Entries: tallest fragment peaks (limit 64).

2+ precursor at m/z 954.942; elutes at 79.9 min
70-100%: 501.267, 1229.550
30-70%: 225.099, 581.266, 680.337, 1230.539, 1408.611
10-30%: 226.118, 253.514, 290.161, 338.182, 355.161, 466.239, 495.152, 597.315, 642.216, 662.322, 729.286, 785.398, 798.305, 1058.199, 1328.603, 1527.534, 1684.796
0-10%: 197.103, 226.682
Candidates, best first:
1. HSIQDVPGDMEQAPQEK (highly likely)
Formula: C79H125N23O30S
Theoretical neutral mass: 1907.8683 Da
Share of listed intensity explained: 69%
From protein: Rap guanine nucleotide exchange factor (GEF) 6 (Rapgef6, Q5NCJ1)
Residues: 643-659
Peak identities: {"1229.550": "y11", "501.267": "y4", "225.099": "b2", "680.337": "b6", "581.266": "b5", "1408.611": "b13", "466.239": "b4", "662.322": "b6-H2O", "355.161": "int(PQE)", "1684.796": "y15", "338.182": "b3", "226.118": "int(PQ)", "1328.603": "y12", "197.103": "a2"}

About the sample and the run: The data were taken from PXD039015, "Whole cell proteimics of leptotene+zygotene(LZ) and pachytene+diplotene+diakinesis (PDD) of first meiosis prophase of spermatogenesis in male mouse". The sample was prepared from Mus musculus. Protein digestion was performed with trypsin. The measurements used Q Exactive Plus as the mass spectrometer and HCD for fragmentation.